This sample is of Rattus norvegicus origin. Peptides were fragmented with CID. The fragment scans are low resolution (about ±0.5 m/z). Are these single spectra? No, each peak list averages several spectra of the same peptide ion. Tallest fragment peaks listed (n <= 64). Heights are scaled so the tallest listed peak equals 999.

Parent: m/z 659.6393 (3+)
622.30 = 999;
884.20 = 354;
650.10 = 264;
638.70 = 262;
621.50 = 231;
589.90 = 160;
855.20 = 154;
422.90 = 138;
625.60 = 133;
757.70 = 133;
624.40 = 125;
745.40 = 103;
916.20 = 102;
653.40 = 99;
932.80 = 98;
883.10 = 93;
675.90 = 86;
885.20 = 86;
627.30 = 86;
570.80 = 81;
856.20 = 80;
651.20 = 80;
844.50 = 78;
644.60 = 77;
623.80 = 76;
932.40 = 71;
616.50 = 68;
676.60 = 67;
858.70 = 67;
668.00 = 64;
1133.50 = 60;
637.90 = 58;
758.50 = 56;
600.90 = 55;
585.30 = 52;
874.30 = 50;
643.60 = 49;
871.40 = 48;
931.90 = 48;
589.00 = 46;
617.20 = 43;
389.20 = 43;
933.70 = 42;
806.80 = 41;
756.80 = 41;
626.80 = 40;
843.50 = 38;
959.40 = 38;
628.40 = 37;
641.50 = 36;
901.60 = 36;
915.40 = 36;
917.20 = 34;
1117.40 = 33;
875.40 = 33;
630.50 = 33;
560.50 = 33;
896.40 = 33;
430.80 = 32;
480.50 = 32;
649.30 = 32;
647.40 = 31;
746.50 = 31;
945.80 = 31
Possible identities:
  LPGPVYPM(ox)FDVC(cam)WHDK | 99%
Modified residues: oxidation on M8 and carbamidomethylation on C12
Formula: C92H129N21O24S2
Explained intensity: 49%
Cleavages seen: 12 of 15
Source protein: Tripartite motif-containing protein 72 (Trim72, A0JPQ4)
Location: 445-460
Taxon: Rattus norvegicus
Order taken from the database: P4-V5, P7-M8, W13-H14
Marked peaks: {"y15^3": 622.30, "y14^2": 884.20, "y14^3": 589.90, "y13^2": 855.20, "y6^2": 422.90, "y11^2": 757.70, "y5": 745.40, "b15^2": 916.20, "y15^2": 932.80, "y10^2": 675.90, "y9^2 or b6": 627.30, "y13^3": 570.80, "y6": 844.50, "b14^2": 858.70, "b10": 1133.50, "y4": 585.30, "b8": 871.40, "y7": 959.40, "y5+i": 746.50}